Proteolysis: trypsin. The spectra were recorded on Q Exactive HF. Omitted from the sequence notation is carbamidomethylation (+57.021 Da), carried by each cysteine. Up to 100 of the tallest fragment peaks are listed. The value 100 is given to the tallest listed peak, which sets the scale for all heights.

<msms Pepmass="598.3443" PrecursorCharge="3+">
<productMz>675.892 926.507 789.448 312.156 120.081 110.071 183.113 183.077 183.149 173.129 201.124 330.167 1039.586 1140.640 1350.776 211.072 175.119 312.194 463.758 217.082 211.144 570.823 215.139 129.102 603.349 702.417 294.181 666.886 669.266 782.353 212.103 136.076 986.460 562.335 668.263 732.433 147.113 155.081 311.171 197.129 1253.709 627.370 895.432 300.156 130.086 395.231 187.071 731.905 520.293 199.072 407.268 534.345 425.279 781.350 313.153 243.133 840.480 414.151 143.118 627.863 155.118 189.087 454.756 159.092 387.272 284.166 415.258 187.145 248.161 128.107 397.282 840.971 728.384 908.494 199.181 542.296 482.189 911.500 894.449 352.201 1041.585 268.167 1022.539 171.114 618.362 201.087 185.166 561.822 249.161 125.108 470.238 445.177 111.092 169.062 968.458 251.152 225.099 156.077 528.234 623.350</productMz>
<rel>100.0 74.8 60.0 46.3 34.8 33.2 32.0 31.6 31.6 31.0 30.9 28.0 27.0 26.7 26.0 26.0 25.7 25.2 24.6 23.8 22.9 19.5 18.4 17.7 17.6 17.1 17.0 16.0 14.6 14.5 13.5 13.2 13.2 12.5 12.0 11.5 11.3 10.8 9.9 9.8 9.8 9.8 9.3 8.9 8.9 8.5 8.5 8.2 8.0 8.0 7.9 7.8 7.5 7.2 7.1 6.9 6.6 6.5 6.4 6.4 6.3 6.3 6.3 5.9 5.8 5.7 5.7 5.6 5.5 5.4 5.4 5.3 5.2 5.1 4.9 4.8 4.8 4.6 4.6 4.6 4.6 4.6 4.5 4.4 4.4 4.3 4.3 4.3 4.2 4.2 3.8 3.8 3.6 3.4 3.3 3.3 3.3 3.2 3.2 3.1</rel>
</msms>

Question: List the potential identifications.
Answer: LSEIPLTLHSVSELVR
Conf.: 99%

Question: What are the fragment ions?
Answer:
110.071: Imm-H
173.129: a2
175.119: y1
183.113: b2-H2O
183.149: internal IP-CO
187.145: internal LT-CO
189.087: internal SE-CO
197.129: internal LT-H2O
199.072: internal SE-H2O
201.124: b2
211.144: internal IP
215.139: internal LT
217.082: internal SE
225.099: internal HS
243.133: internal EI
251.152: internal LH
294.181: internal PLT-H2O
312.156: b3-H2O
312.194: internal PLT
330.167: b3
352.201: internal TLH
387.272: y3
395.231: y7++
425.279: internal IPLT
454.756: y8-H2O++
463.758: y8++
561.822: y10-H2O++
562.335: internal PLTLH
570.823: y10++
603.349: y5
618.362: y11-H2O++
627.370: y11++
666.886: y12-H2O++
675.892: y12++
702.417: y6
732.433: y13++
789.448: y7
908.494: y8-H2O
926.507: y8
1039.586: y9
1140.640: y10
1350.776: y12

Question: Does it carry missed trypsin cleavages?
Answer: Missed sites: 0.

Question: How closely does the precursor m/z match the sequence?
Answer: Using the theoretical m/z of 598.3438, one obtains an error of +0.9 ppm.